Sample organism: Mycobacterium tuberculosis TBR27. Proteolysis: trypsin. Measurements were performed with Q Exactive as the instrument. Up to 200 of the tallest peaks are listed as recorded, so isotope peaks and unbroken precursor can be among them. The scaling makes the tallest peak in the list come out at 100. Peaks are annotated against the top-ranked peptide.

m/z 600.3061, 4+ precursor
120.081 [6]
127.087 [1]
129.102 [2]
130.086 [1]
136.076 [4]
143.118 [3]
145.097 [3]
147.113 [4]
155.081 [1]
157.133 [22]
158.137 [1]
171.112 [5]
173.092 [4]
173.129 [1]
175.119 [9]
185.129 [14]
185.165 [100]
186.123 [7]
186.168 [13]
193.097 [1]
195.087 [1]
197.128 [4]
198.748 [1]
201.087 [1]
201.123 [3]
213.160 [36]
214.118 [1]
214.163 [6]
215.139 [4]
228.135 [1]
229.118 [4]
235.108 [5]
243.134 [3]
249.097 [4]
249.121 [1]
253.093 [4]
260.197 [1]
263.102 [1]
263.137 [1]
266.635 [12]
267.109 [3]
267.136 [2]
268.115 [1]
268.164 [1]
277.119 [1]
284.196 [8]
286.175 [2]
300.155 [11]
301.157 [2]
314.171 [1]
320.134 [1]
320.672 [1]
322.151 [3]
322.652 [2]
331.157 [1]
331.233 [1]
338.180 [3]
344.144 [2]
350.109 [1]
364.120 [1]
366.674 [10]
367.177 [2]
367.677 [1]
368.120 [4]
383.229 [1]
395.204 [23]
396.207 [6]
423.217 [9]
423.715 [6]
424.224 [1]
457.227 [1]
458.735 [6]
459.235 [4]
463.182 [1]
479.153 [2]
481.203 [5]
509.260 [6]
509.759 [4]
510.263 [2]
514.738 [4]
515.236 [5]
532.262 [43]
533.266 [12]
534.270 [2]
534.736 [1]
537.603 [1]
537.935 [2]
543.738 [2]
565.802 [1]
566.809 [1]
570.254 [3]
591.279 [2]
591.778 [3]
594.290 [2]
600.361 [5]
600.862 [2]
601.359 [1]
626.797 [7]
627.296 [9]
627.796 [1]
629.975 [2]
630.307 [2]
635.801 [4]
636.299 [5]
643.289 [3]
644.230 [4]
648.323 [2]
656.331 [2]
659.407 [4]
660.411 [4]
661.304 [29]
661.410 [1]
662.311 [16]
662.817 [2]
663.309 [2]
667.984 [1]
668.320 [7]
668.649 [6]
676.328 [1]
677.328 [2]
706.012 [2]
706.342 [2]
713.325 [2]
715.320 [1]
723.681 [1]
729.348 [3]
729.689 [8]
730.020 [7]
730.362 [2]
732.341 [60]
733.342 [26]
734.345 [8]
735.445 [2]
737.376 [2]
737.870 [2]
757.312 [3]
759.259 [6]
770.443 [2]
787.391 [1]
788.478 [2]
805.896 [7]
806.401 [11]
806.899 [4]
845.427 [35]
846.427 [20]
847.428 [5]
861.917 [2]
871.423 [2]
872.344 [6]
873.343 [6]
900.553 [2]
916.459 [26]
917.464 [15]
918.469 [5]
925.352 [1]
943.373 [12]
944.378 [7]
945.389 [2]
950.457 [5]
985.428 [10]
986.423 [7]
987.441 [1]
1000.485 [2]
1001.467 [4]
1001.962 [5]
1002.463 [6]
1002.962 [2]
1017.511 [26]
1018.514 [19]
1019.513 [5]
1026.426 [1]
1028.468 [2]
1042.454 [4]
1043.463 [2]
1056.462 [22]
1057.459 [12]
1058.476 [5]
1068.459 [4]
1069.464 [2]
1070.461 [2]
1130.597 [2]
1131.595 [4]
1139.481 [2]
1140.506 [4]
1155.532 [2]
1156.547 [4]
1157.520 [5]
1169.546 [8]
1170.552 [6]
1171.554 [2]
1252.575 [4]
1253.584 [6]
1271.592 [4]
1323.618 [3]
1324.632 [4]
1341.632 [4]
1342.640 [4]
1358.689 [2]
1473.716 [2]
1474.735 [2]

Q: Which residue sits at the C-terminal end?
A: Arginine (R)

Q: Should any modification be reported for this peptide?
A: Negative.

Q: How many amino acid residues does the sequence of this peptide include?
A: 21 amino acid residues.

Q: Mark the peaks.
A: 175.119 y1; 338.180 y2; 395.204 y3; 532.262 y4; 266.635 y4^2; 661.304 y5; 331.157 y5^2; 732.341 y6; 366.674 y6^2; 845.427 y7; 423.217 y7^2; 916.459 y8; 458.735 y8^2; 1017.511 y9; 509.260 y9^2; 1130.597 y10; 565.802 y10^2; 737.376 y13^2; 805.896 y14^2; 537.603 y14^3; 1001.467 y17^2; 667.984 y17^3; 729.348 y19^3; 213.160 b2; 284.196 b3; 1155.532 b10; 515.236 y4-NH3; 643.289 y5-H2O; 322.151 y5-H2O^2; 715.320 y6-NH3; 1000.485 y9-NH3; 185.165 a2; 143.118 internal VA-CO; 145.097 internal TA-CO; 155.081 internal TA-H2O; 157.133 internal AL-CO; 171.112 internal VA; 173.092 internal TA; 185.129 internal AL; 195.087 internal HG; 197.128 internal LT-H2O; 201.087 internal AE; 201.123 internal LD-CO; 215.139 internal LT; 229.118 internal LD; 235.108 internal DF-CO; 249.097 internal EH-H2O; 249.121 internal FE-CO; 253.093 internal HD; 263.102 internal DF; 267.109 internal EH; 268.164 internal LTA-H2O; 277.119 internal FE; 286.175 internal LTA; 300.155 internal ALD; 314.171 internal LAE; 344.144 internal DDL; 368.120 internal HDD; 457.227 internal DDLL; 481.203 internal HDDL; 120.081 imm(F); 136.076 imm(Y); 158.137 internal AL-CO isotope; 186.168 a2 isotope; 214.163 b2 isotope; 267.136 y4^2 isotope; 268.115 internal EH isotope; 301.157 internal ALD isotope; 322.652 y5-H2O^2 isotope; 367.177 y6^2 isotope; 367.677 y6^2 2nd isotope; 396.207 y3 isotope; 423.715 y7^2 isotope; 424.224 y7^2 2nd isotope; 459.235 y8^2 isotope; 509.759 y9^2 isotope; 510.263 y9^2 2nd isotope; 533.266 y4 isotope; 534.270 y4 2nd isotope; 537.935 y14^3 isotope; 662.311 y5 isotope; 663.309 y5 2nd isotope; 729.689 y19^3 isotope; 730.020 y19^3 2nd isotope; 730.362 y19^3 3rd isotope; 733.342 y6 isotope; 734.345 y6 2nd isotope; 737.870 y13^2 isotope; 806.401 y14^2 isotope; 806.899 y14^2 2nd isotope; 846.427 y7 isotope; 847.428 y7 2nd isotope; 917.464 y8 isotope; 918.469 y8 2nd isotope; 1001.962 y17^2 isotope; 1002.463 y17^2 2nd isotope; 1002.962 y17^2 3rd isotope; 1018.514 y9 isotope; 1019.513 y9 2nd isotope

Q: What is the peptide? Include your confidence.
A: LVALDFEHDDLLTALAEHGYR - 99%

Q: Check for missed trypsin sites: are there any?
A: No missed sites.

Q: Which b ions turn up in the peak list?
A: b2, b3 and b10.

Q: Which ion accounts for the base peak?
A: m/z 185.165 represents a2, namely the first 2 residues (LV), charge 1+, minus CO.

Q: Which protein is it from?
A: S-adenosyl-L-methionine-dependent methyltransferase (A4S10_02876, A0A045HDJ9), residues 146 to 166 (other genes whose proteins hold it: 4).